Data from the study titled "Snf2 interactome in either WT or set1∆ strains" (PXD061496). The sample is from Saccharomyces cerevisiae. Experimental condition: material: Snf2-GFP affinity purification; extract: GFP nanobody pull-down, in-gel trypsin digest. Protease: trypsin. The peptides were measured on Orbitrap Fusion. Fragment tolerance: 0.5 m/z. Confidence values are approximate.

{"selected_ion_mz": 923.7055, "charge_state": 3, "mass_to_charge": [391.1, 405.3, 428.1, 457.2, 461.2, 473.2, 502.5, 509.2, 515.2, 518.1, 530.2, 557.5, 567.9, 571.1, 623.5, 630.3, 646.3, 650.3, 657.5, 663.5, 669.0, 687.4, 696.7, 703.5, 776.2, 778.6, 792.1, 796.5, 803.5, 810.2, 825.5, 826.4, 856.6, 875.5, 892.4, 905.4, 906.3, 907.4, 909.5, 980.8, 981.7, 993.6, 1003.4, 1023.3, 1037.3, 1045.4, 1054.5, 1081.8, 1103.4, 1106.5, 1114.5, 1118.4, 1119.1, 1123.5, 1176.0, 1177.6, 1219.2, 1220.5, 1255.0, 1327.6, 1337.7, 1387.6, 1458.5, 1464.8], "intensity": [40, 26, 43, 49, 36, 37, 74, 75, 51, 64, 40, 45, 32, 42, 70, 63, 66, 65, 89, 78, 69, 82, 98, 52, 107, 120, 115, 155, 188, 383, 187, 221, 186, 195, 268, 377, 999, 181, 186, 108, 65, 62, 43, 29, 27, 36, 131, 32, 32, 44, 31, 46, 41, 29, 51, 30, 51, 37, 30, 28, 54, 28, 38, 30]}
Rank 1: SSSASNEFVPNTSDNNN(deam)NSN(deam)NHNM(ox)R (confidence 0.15) or SSSASNEFVPNTSDNNN(deam)N(deam)SNNHNM(ox)R (confidence 0.10) or SSSASNEFVPNTSDN(deam)NNNSN(deam)NHNM(ox)R (confidence 0.05) or SSSASNEFVPNTSDNN(deam)NNSN(deam)NHNM(ox)R (confidence 0.05)
Neutral mass: 2768.095 Da
Fragment annotation (first sequence): y5 at 687.4 | b8 at 810.2 | y14++ at 825.5 | b16++ at 826.4 | b9-NH3 at 892.4 | b9 at 909.5 | y17++ at 980.8 | y8 at 1003.4 | y21++ at 1219.2